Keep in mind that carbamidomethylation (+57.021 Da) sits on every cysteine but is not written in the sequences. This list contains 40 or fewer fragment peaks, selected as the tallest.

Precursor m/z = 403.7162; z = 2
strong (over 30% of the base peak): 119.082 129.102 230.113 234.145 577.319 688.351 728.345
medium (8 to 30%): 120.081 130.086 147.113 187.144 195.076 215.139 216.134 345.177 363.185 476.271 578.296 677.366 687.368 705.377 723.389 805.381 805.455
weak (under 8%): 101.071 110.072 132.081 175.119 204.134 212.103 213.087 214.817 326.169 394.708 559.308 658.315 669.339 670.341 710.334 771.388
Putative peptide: TQTLESK 99%
PTMs: none
Formula: C33H59N9O14
Intensity explained: 65%
Protein's organism: Homo sapiens
Observed mass: 805.418 Da
Order not fixed by the main ion series: none
Ions assigned: 101.071 (Q immonium); 129.102 (y1-H2O); 130.086 (y1-NH3); 147.113 (y1); 187.144 (int TL-CO); 212.103 (b2-H2O); 213.087 (b2-NH3); 215.139 (int TL); 216.134 (y2-H2O); 230.113 (b2); 234.145 (y2); 345.177 (y3-H2O); 363.185 (y3); 394.708 (precursor-H2O²⁺); 476.271 (y4); 559.308 (y5-H2O); 577.319 (y5); 687.368 (y6-H2O); 688.351 (y6-NH3); 705.377 (y6)

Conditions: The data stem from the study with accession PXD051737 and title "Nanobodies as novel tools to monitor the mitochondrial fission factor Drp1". The sample originates from Homo sapiens. Sample conditions: strain: U2OS; material: cell lysate pull-down (bound fraction); extract: nanotrap immunoprecipitation. Protein digestion was performed with trypsin. Mass spectrometer: Q Exactive HF. Charge deconvolution was applied to those fragments whose charge was readable.